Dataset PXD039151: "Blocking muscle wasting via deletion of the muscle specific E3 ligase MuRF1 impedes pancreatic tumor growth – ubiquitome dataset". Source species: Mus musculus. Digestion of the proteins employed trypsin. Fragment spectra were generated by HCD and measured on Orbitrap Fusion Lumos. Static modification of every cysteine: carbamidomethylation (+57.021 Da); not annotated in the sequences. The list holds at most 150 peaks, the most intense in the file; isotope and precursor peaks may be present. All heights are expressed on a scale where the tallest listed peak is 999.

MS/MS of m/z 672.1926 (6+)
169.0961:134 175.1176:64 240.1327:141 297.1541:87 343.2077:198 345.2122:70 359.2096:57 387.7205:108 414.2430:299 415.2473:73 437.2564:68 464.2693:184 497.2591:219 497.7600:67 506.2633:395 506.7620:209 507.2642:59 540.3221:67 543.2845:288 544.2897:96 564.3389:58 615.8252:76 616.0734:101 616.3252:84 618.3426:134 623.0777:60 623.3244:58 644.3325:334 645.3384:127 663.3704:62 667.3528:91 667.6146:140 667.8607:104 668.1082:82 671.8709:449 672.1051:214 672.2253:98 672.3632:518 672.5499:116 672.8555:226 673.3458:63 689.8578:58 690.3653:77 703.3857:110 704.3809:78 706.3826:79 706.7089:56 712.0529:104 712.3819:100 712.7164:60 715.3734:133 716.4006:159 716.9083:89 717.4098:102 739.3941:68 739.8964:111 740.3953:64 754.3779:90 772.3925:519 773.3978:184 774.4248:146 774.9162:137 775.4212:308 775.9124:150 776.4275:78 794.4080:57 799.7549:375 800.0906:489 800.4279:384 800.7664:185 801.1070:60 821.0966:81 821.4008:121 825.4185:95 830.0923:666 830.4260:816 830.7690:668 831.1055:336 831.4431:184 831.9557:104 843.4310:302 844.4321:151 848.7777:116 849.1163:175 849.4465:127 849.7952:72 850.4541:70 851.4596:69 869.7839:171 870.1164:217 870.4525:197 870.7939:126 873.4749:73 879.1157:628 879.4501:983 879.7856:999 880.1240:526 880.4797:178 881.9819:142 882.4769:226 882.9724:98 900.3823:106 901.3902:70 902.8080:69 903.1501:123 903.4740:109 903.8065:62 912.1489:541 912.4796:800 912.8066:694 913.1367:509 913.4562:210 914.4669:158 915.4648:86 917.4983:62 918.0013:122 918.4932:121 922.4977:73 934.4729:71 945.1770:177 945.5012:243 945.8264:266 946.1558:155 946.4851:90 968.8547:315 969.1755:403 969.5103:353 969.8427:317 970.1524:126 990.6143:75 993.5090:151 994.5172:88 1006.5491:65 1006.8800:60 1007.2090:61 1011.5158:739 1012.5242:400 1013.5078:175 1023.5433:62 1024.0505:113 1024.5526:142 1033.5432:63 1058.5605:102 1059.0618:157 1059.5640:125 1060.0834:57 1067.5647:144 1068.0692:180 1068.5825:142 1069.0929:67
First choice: RHGLPGVGVTTSLRPPHHFSPPCFVVALPAAGATEAPAR
Estimated probability: 99%
Alternative assignments: none in contention
Modified residues: only the fixed ones
Chemical formula: C181H283N55O48S
Monoisotopic mass: 4027.1115 Da
Error: +0.1 ppm
Bonds covered: 23 of 38
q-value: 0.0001
Observed mass: 4027.112 Da
Order not shown by the fragments: R1-L4, P5-G6, T10-R14, P15-H17, H18-F19, P21-C23, P29-A30, P37-A38
Ion assignments:
* 169.0961 = int. PA
* 175.1176 = y1
* 240.1327 = int. PAA
* 297.1541 = int. PAAG
* 343.2077 = y3
* 359.2096 = b7 2+
* 387.7205 = b8 2+
* 414.2430 = y4
* 415.2473 = y4 iso1
* 437.2564 = b9 2+
* 464.2693 = b4
* 497.2591 = y11-H2O 2+
* 497.7600 = y11-H2O 2+ iso1
* 506.2633 = y11 2+
* 506.7620 = y11 2+ iso1
* 507.2642 = y11 2+ iso2
* 543.2845 = y5
* 544.2897 = y5 iso1
* 618.3426 = b6
* 644.3325 = y6
* 645.3384 = y6 iso1
* 712.0529 = b20 3+
* 712.3819 = b20 3+ iso1
* 712.7164 = b20 3+ iso2
* 715.3734 = y7
* 716.4006 = b14 2+
* 716.9083 = b14 2+ iso1
* 717.4098 = b14 2+ iso2
* 754.3779 = y8-H2O
* 772.3925 = y8
* 773.3978 = y8 iso1
* 774.4248 = b8
* 825.4185 = y9-H2O
* 830.0923 = b23 3+
* 830.4260 = b23 3+ iso1
* 843.4310 = y9
* 844.4321 = y9 iso1
* 873.4749 = b17-NH3 2+
* 879.1157 = b24 3+
* 879.4501 = b24 3+ iso1
* 879.7856 = b24 3+ iso2
* 880.1240 = b24 3+ iso3
* 881.9819 = b17 2+
* 882.4769 = b17 2+ iso1
* 882.9724 = b17 2+ iso2
* 912.1489 = b25 3+
* 912.4796 = b25 3+ iso1
* 912.8066 = b25 3+ iso2
* 913.1367 = b25 3+ iso3
* 945.1770 = b26 3+
* 968.8547 = b27 3+
* 993.5090 = y11-H2O
* 994.5172 = y11-H2O iso1
* 1006.5491 = b28 3+
* 1006.8800 = b28 3+ iso1
* 1007.2090 = b28 3+ iso2
* 1011.5158 = y11
* 1012.5242 = y11 iso1
* 1024.0505 = b19 2+
* 1024.5526 = b19 2+ iso1
* 1058.5605 = b11-NH3
* 1059.0618 = b20-NH3 2+
* 1059.5640 = b20-NH3 2+ iso1
* 1067.5647 = b20 2+
* 1068.0692 = b20 2+ iso1